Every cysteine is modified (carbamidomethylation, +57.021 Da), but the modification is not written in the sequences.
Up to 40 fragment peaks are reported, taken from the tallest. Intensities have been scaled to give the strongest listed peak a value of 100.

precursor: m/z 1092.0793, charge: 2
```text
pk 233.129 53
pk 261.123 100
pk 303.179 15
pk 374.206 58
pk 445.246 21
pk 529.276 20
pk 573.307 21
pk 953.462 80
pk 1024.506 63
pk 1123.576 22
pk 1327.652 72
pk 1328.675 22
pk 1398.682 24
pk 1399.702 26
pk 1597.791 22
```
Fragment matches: 303.179 y2 +QR, 529.276 y4 +PE, 953.462 y8, 1024.506 y9 +A, 1123.576 y10 +V, 1327.652 y12 +GF, 1398.682 y13 +A, 1597.791 y15 +AQ, 233.129 internal-PY-CO, 261.123 internal-PY, 374.206 internal-PYL, 445.246 internal-PYLA
Possible peptides: {"IVPYLAQAGFVAPEPTPEQR": 0.90}
Chemical formula: C101H155N25O29
Calculated monoisotopic mass: 2182.1423 Da
Precursor mass error: +0.8 ppm
Intensity explained: 89%
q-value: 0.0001
Measured neutral mass: 2182.144 Da

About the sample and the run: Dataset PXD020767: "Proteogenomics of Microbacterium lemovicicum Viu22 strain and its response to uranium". Material from Microbacterium sp. LEw-1055 was analysed. Shotgun proteomics of the bacterium Microbacterium lemovicicum Viu22 exposed to 10 µM uranyl nitrate versus an untreated control, sampled at 30 min, 4 h and 24 h. Proteins were identified against a database derived from the strain's complete genome. Digestion enzyme: trypsin. The experiment used Q Exactive HF as its mass spectrometer.